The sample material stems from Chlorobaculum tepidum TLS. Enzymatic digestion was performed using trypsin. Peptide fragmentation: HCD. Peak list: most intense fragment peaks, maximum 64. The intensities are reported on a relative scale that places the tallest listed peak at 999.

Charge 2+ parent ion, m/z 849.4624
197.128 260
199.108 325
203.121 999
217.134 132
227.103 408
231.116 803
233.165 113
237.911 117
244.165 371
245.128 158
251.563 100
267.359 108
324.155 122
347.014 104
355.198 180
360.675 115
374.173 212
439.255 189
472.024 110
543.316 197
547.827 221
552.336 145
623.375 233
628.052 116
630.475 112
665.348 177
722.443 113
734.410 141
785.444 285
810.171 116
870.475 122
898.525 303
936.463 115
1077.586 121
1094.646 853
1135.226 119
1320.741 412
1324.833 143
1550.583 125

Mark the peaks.
internal-PV 197.128; internal-PE-CO 199.108; a2 203.121; internal-FP-CO 217.134; internal-PE 227.103; b2 231.116; y2 244.165; internal-FP 245.128; internal-PEP 324.155; y3-H2O 355.198; internal-FPE 374.173; internal-EPVI 439.255; y5 543.316; y10^2 547.827; internal-PVIEI 552.336; internal-PVIEIA 623.375; internal-PEPVIE 665.348; y13^2 734.410; y7 785.444; y8 898.525; y10 1094.646; y12 1320.741

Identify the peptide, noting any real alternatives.
MVFPEPVIEIAVEPK 0.99

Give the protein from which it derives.
Elongation factor G (fusA-1, Q8KAG9), residues 409 to 423.

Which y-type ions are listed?
y2, y5, y7, y8, y10, y12 and y13.

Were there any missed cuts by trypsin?
There are none.

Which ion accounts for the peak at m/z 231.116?
The annotation at m/z 231.116 is b2, which stands for the first 2 residues (MV), charge 1+.